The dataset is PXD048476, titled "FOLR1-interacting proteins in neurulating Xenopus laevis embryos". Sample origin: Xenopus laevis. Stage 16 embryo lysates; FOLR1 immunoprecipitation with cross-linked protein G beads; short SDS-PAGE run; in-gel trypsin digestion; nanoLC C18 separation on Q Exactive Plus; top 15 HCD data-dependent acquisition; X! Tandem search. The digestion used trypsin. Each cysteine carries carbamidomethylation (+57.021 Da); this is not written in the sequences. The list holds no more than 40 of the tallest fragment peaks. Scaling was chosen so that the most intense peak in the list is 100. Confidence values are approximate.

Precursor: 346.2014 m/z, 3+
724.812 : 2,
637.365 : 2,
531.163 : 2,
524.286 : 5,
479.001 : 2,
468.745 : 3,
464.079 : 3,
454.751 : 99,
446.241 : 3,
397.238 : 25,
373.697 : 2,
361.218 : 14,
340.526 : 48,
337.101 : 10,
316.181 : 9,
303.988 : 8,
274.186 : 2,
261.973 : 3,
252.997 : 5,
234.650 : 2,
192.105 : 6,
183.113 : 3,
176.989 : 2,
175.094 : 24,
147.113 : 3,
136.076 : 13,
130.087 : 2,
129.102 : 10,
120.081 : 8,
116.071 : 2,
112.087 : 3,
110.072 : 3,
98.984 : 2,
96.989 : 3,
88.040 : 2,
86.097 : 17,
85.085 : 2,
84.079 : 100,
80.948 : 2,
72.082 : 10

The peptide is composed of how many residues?
8 residues long.

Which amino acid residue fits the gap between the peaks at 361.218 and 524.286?
Observed difference: 163.068. Matching residue: tyrosine (Y). Residue mass: 163.063.

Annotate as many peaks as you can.
| m/z | ion |
|---|---|
| 274.19 | y2 +VR |
| 361.22 | y3 +S |
| 524.29 | y4 +Y |
| 637.37 | y5 +L |
| 397.24 | y6(2+) +R |
| 454.75 | y7(2+) +D |
| 446.24 | y7-NH3(2+) |
| 192.11 | b3-NH3(2+) |
| 373.70 | b6-NH3(2+) |
| 340.53 | precursor-NH3(3+) |
| 72.08 | imm. V |
| 86.10 | imm. L/I |
| 88.04 | imm. D |
| 112.09 | imm. R-NH3 |
| 136.08 | imm. Y |

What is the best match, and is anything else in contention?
{"KDRLYSVR": "99%"}

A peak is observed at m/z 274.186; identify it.
m/z 274.186 is due to y2, that is, the last 2 residues (VR), charge 1+.

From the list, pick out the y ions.
y2, y3, y4, y5, y6 and y7.